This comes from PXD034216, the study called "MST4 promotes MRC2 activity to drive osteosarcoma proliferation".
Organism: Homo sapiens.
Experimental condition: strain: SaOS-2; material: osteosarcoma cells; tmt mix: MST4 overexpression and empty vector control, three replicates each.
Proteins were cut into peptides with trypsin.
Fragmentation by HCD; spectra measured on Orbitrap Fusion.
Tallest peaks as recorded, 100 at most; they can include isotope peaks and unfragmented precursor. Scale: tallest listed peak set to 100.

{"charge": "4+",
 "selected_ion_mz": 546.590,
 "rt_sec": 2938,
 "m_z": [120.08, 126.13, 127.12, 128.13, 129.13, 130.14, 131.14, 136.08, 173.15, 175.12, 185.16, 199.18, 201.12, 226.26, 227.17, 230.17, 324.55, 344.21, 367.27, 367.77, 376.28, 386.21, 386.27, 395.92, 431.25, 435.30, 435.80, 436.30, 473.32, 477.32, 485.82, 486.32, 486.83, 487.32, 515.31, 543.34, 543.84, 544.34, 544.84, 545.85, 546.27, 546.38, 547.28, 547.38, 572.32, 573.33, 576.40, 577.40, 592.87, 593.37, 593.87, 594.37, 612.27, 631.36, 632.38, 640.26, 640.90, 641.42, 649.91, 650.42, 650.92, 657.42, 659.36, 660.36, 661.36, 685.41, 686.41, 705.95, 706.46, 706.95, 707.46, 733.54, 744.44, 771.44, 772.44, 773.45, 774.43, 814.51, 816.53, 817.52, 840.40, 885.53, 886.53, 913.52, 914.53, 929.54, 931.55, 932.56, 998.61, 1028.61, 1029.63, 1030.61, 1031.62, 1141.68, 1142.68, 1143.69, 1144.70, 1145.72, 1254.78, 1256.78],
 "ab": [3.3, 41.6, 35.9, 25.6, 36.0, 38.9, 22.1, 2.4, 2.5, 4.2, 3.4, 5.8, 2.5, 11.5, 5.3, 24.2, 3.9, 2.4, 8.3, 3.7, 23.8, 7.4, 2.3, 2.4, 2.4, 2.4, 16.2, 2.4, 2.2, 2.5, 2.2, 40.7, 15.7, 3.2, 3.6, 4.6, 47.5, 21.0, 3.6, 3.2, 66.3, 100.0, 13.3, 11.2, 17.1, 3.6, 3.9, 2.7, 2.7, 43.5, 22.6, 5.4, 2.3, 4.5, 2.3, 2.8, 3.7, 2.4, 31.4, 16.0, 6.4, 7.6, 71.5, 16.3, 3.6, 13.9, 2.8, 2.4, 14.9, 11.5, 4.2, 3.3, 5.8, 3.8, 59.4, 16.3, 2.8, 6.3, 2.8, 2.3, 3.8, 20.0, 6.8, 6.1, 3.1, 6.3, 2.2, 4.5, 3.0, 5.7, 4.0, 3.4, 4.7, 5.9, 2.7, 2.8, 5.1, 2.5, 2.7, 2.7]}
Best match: (+229.16)-NSDLLLLVDTHK(+229.16)K(+229.16), probability 99%
Molecular formula: C90[13C]12H174N21[15N]3O27
Calculated mass: 2182.3294 Da
Taxon: Homo sapiens
Observed mass: 2182.331 Da
Residues the ladder does not order: D3-L4
Ions assigned: y1 = 376.28, y2 = 733.54, y2 2+ = 367.27, y3 2+ = 435.80, y4 2+ = 486.32, y4 3+ = 324.55, y5 2+ = 543.84, y6 2+ = 593.37, y6 3+ = 395.92, y7 2+ = 649.91, y8 2+ = 706.46, b1 = 344.21, b2 = 431.25, b4 = 659.36, b5 = 772.44, b6 = 885.53, b7 = 998.61, y4-H2O 2+ = 477.32, y7-H2O 2+ = 640.90, a4 = 631.36, int(LL-CO) = 199.18, int(LL) = 227.17, intact tag = 230.17, tag reporter = 126.13, tag reporter = 127.12, tag reporter = 128.13, tag reporter = 129.13, tag reporter = 130.14, tag reporter = 131.14, y2 2+ isotope = 367.77, y3 2+ isotope = 436.30, y4 2+ isotope = 486.83, y4 2+ 2nd isotope = 487.32, y5 2+ isotope = 544.34, y5 2+ 2nd isotope = 544.84, y6 2+ isotope = 593.87, y6 2+ 2nd isotope = 594.37, y7 2+ isotope = 650.42, y7 2+ 2nd isotope = 650.92, b4 isotope = 660.36, b4 2nd isotope = 661.36, b5 isotope = 773.45, b6 isotope = 886.53